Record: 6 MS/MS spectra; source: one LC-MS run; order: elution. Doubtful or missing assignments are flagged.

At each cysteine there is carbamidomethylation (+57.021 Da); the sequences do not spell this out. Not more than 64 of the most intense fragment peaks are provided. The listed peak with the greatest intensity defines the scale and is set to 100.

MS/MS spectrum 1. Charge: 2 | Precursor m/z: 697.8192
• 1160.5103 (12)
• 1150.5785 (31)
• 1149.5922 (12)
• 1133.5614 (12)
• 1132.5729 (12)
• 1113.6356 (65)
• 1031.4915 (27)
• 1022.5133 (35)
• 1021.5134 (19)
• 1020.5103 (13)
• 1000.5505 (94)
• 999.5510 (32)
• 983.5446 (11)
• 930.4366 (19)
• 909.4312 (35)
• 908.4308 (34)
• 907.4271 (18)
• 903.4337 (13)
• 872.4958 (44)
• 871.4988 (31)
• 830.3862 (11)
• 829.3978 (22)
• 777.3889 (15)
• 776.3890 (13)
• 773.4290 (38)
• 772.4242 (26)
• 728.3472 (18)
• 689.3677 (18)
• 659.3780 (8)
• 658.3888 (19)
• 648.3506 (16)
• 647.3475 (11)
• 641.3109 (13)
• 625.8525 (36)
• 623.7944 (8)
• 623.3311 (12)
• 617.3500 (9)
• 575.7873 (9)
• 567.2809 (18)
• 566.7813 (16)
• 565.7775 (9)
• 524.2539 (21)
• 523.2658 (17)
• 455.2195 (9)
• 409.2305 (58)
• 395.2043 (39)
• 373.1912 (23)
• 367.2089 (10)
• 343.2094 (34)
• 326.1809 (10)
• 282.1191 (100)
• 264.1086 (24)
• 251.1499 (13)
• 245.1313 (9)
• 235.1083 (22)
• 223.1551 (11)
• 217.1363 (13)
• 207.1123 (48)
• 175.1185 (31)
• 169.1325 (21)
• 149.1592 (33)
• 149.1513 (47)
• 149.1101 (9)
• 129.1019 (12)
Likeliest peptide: SFETTTGFDPHR
Confidence: firm, 99%
Elemental formula: C61H87N17O21
Peak annotations:
• 1160.5103 (12) (?)
• 1150.5785 (31) (?)
• 1149.5922 (12) (?)
• 1133.5614 (12) (?)
• 1132.5729 (12) (?)
• 1113.6356 (65) (?)
• 1031.4915 (27) (y9)
• 1022.5133 (35) (?)
• 1021.5134 (19) (?)
• 1020.5103 (13) (?)
• 1000.5505 (94) (?)
• 999.5510 (32) (?)
• 983.5446 (11) (?)
• 930.4366 (19) (y8)
• 909.4312 (35) (?)
• 908.4308 (34) (?)
• 907.4271 (18) (?)
• 903.4337 (13) (?)
• 872.4958 (44) (?)
• 871.4988 (31) (?)
• 830.3862 (11) (?)
• 829.3978 (22) (y7)
• 777.3889 (15) (?)
• 776.3890 (13) (?)
• 773.4290 (38) (?)
• 772.4242 (26) (?)
• 728.3472 (18) (y6)
• 689.3677 (18) (?)
• 659.3780 (8) (?)
• 658.3888 (19) (?)
• 648.3506 (16) (?)
• 647.3475 (11) (?)
• 641.3109 (13) (?)
• 625.8525 (36) (?)
• 623.7944 (8) (?)
• 623.3311 (12) (?)
• 617.3500 (9) (?)
• 575.7873 (9) (?)
• 567.2809 (18) (?)
• 566.7813 (16) (?)
• 565.7775 (9) (?)
• 524.2539 (21) (y4)
• 523.2658 (17) (?)
• 455.2195 (9) (?)
• 409.2305 (58) (y3)
• 395.2043 (39) (?)
• 373.1912 (23) (?)
• 367.2089 (10) (?)
• 343.2094 (34) (?)
• 326.1809 (10) (?)
• 282.1191 (100) (?)
• 264.1086 (24) (?)
• 251.1499 (13) (?)
• 245.1313 (9) (?)
• 235.1083 (22) (b2)
• 223.1551 (11) (?)
• 217.1363 (13) (?)
• 207.1123 (48) (a2)
• 175.1185 (31) (y1)
• 169.1325 (21) (?)
• 149.1592 (33) (?)
• 149.1513 (47) (?)
• 149.1101 (9) (?)
• 129.1019 (12) (?)
Probably mixed in: SGHLQVNTTLPAR/2 at m/z 697.38, with b3 (282.1191), y3 (343.2094), b4 (395.2043), b5 (523.2658), y6 (658.3888), y8 (871.4988), y9 (999.5510)

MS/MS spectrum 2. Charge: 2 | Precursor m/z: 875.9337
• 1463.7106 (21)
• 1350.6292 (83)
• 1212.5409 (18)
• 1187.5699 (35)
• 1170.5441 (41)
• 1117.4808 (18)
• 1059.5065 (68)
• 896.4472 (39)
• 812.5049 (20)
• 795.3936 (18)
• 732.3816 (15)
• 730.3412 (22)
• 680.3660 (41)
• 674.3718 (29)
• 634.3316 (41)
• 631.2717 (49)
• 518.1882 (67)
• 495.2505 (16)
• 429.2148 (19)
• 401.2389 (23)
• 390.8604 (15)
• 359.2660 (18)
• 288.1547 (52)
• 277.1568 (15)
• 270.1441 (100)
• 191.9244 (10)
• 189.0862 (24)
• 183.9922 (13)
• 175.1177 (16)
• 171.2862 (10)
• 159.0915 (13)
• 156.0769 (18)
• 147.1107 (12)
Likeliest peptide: TSVLYQYTDGKFNSK
Confidence: firm, 99%
Elemental formula: C79H119N19O26
Peak annotations:
• 1463.7106 (21) (y12)
• 1350.6292 (83) (y11)
• 1212.5409 (18) (?)
• 1187.5699 (35) (y10)
• 1170.5441 (41) (y10-NH3)
• 1117.4808 (18) (?)
• 1059.5065 (68) (y9)
• 896.4472 (39) (y8)
• 812.5049 (20) (?)
• 795.3936 (18) (y7)
• 732.3816 (15) (?)
• 730.3412 (22) (?)
• 680.3660 (41) (y6)
• 674.3718 (29) (?)
• 634.3316 (41) (?)
• 631.2717 (49) (?)
• 518.1882 (67) (?)
• 495.2505 (16) (y4)
• 429.2148 (19) (?)
• 401.2389 (23) (b4)
• 390.8604 (15) (?)
• 359.2660 (18) (?)
• 288.1547 (52) (b3)
• 277.1568 (15) (?)
• 270.1441 (100) (b3-H2O)
• 191.9244 (10) (?)
• 189.0862 (24) (b2)
• 183.9922 (13) (?)
• 175.1177 (16) (?)
• 171.2862 (10) (?)
• 159.0915 (13) (?)
• 156.0769 (18) (?)
• 147.1107 (12) (y1)

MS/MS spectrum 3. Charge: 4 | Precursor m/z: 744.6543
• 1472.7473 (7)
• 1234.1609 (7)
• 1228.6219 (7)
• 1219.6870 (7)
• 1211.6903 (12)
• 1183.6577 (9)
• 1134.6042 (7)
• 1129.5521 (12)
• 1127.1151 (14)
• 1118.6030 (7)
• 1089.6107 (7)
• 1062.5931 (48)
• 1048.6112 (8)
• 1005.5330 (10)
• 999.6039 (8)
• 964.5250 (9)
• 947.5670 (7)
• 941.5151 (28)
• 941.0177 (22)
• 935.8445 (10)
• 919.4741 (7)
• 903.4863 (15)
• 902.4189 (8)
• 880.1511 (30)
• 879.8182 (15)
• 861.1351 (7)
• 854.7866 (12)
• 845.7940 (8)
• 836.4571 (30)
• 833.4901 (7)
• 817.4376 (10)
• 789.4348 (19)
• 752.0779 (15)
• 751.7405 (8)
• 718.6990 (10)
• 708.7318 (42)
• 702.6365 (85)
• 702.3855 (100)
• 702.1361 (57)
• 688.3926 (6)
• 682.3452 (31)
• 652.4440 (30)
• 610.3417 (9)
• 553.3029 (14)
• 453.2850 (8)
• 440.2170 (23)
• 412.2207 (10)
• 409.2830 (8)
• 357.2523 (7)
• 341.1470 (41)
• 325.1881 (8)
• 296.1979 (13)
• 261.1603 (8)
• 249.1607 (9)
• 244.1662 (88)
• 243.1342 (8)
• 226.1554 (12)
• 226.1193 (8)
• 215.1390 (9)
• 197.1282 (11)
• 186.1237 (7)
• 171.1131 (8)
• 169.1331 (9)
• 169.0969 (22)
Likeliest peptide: GLPAGDVLEPVQKPHEGPGEMGKPVVIPK
Confidence: good, 90%
Elemental formula: C134H219N35O39S
Peak annotations:
• 1472.7473 (7) (?)
• 1234.1609 (7) (?)
• 1228.6219 (7) (?)
• 1219.6870 (7) (?)
• 1211.6903 (12) (?)
• 1183.6577 (9) (y22++)
• 1134.6042 (7) (?)
• 1129.5521 (12) (?)
• 1127.1151 (14) (y21++)
• 1118.6030 (7) (y21-NH3++)
• 1089.6107 (7) (?)
• 1062.5931 (48) (y20++)
• 1048.6112 (8) (?)
• 1005.5330 (10) (y19-NH3++)
• 999.6039 (8) (?)
• 964.5250 (9) (y18++)
• 947.5670 (7) (?)
• 941.5151 (28) (?)
• 941.0177 (22) (?)
• 935.8445 (10) (y27+++)
• 919.4741 (7) (?)
• 903.4863 (15) (y26+++)
• 902.4189 (8) (?)
• 880.1511 (30) (y25+++ M+1)
• 879.8182 (15) (y25+++)
• 861.1351 (7) (?)
• 854.7866 (12) (?)
• 845.7940 (8) (?)
• 836.4571 (30) (y16++)
• 833.4901 (7) (?)
• 817.4376 (10) (?)
• 789.4348 (19) (y22+++)
• 752.0779 (15) (y21+++ M+1)
• 751.7405 (8) (y21+++)
• 718.6990 (10) (?)
• 708.7318 (42) (y20+++)
• 702.6365 (85) (y27++++ M+2)
• 702.3855 (100) (y27++++ M+1)
• 702.1361 (57) (y27++++)
• 688.3926 (6) (?)
• 682.3452 (31) (?)
• 652.4440 (30) (y6)
• 610.3417 (9) (?)
• 553.3029 (14) (PAGDVL internal)
• 453.2850 (8) (PVQK internal)
• 440.2170 (23) (PAGDV internal)
• 412.2207 (10) (?)
• 409.2830 (8) (PVVI internal)
• 357.2523 (7) (y3)
• 341.1470 (41) (PAGD internal)
• 325.1881 (8) (PVQ internal)
• 296.1979 (13) (PVV internal)
• 261.1603 (8) (?)
• 249.1607 (9) (?)
• 244.1662 (88) (y2)
• 243.1342 (8) (?)
• 226.1554 (12) (y2-H2O)
• 226.1193 (8) (PAG internal)
• 215.1390 (9) (?)
• 197.1282 (11) (?)
• 186.1237 (7) (?)
• 171.1131 (8) (b2)
• 169.1331 (9) (?)
• 169.0969 (22) (?)

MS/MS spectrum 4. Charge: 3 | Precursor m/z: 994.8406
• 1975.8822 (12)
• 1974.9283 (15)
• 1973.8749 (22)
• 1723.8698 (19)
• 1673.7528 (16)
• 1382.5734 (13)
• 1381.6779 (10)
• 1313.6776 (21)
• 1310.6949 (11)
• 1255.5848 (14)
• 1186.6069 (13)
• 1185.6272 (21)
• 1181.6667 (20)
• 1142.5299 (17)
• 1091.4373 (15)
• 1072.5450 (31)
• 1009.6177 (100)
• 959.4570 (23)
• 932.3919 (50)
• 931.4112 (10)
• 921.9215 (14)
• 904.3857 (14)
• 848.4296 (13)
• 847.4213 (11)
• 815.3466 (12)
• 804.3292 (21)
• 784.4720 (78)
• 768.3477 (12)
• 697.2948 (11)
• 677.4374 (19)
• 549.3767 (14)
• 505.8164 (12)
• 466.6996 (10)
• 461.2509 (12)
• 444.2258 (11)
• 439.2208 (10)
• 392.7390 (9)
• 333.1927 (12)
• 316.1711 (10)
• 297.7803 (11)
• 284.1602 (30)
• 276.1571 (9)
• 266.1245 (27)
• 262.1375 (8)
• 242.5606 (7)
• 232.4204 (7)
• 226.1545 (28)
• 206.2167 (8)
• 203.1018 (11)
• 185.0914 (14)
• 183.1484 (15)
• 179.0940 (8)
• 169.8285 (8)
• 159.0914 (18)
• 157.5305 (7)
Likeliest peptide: TTVYQGHTALLQCEAQGDPKPLIQWK
Confidence: good, 90%
Elemental formula: C133H208N36O40S
Peak annotations:
• 1975.8822 (12) (?)
• 1974.9283 (15) (?)
• 1973.8749 (22) (?)
• 1723.8698 (19) (?)
• 1673.7528 (16) (?)
• 1382.5734 (13) (?)
• 1381.6779 (10) (?)
• 1313.6776 (21) (b12)
• 1310.6949 (11) (?)
• 1255.5848 (14) (?)
• 1186.6069 (13) (y21-H2O++)
• 1185.6272 (21) (b11)
• 1181.6667 (20) (y10)
• 1142.5299 (17) (?)
• 1091.4373 (15) (?)
• 1072.5450 (31) (b10)
• 1009.6177 (100) (y8)
• 959.4570 (23) (b9)
• 932.3919 (50) (?)
• 931.4112 (10) (?)
• 921.9215 (14) (?)
• 904.3857 (14) (?)
• 848.4296 (13) (?)
• 847.4213 (11) (?)
• 815.3466 (12) (?)
• 804.3292 (21) (?)
• 784.4720 (78) (y6)
• 768.3477 (12) (?)
• 697.2948 (11) (?)
• 677.4374 (19) (PKPLIQ internal)
• 549.3767 (14) (PKPLI internal)
• 505.8164 (12) (?)
• 466.6996 (10) (?)
• 461.2509 (12) (y3)
• 444.2258 (11) (y3-NH3)
• 439.2208 (10) (?)
• 392.7390 (9) (y6++)
• 333.1927 (12) (y2)
• 316.1711 (10) (?)
• 297.7803 (11) (?)
• 284.1602 (30) (b3-H2O)
• 276.1571 (9) (?)
• 266.1245 (27) (?)
• 262.1375 (8) (?)
• 242.5606 (7) (?)
• 232.4204 (7) (?)
• 226.1545 (28) (PK internal)
• 206.2167 (8) (?)
• 203.1018 (11) (b2)
• 185.0914 (14) (b2-H2O)
• 183.1484 (15) (?)
• 179.0940 (8) (?)
• 169.8285 (8) (?)
• 159.0914 (18) (Imm-W)
• 157.5305 (7) (?)
Probably mixed in: RSMDEANQPLLTDQYQCYAEEYEK/3 at m/z 994.43, with y2 (276.1571), y3 (439.2208), b7 (804.3292), b8 (932.3919), y8 (1091.4373), b10 (1142.5299)

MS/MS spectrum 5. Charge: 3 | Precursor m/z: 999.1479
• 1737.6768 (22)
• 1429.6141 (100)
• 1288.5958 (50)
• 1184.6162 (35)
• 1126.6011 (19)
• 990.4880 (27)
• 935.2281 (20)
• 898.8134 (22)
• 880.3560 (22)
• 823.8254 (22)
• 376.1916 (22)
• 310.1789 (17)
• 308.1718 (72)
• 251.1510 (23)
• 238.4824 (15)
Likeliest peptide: AVHLFVDSLVNQDKPSFAFQCTDSNR
Confidence: tentative, 60%
Peak annotations:
• 1737.6768 (22) (?)
• 1429.6141 (100) (y12)
• 1288.5958 (50) (?)
• 1184.6162 (35) (?)
• 1126.6011 (19) (?)
• 990.4880 (27) (?)
• 935.2281 (20) (?)
• 898.8134 (22) (?)
• 880.3560 (22) (y7)
• 823.8254 (22) (?)
• 376.1916 (22) (y3)
• 310.1789 (17) (?)
• 308.1718 (72) (b3)
• 251.1510 (23) (HL internal)
• 238.4824 (15) (?)

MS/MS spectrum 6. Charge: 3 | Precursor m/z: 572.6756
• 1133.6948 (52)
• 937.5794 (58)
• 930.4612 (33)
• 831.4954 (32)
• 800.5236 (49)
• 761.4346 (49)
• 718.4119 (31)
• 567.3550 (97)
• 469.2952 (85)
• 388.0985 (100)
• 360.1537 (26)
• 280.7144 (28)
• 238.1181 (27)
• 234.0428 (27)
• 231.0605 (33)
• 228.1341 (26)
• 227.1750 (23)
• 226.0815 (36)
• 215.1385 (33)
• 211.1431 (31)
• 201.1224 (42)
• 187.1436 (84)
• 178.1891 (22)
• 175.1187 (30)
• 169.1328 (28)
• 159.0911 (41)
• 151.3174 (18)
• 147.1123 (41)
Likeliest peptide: QNGGLIPVHSLNLLLK
Confidence: good, 90%
Elemental formula: C78H134N22O21
Peak annotations:
• 1133.6948 (52) (y10)
• 937.5794 (58) (y8)
• 930.4612 (33) (?)
• 831.4954 (32) (?)
• 800.5236 (49) (y7)
• 761.4346 (49) (b8-H2O)
• 718.4119 (31) (?)
• 567.3550 (97) (y10++)
• 469.2952 (85) (y8++)
• 388.0985 (100) (?)
• 360.1537 (26) (?)
• 280.7144 (28) (?)
• 238.1181 (27) (?)
• 234.0428 (27) (?)
• 231.0605 (33) (?)
• 228.1341 (26) (LN internal)
• 227.1750 (23) (LI internal)
• 226.0815 (36) (b2-NH3)
• 215.1385 (33) (?)
• 211.1431 (31) (IP internal)
• 201.1224 (42) (SL internal)
• 187.1436 (84) (y3++)
• 178.1891 (22) (?)
• 175.1187 (30) (?)
• 169.1328 (28) (?)
• 159.0911 (41) (?)
• 151.3174 (18) (?)
• 147.1123 (41) (y1)

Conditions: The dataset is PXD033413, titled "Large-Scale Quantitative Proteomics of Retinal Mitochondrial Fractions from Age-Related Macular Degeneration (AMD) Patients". The sample under study is from Homo sapiens. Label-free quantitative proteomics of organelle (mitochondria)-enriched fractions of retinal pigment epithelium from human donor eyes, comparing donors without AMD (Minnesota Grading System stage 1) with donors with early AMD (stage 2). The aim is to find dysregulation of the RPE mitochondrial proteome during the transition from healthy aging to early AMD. Sample details: material: retinal pigment epithelium, organelle-enriched fraction; clinical group: early AMD (Minnesota Grading System stage 2). Protease used: trypsin. Instrument of acquisition: Orbitrap Fusion Lumos.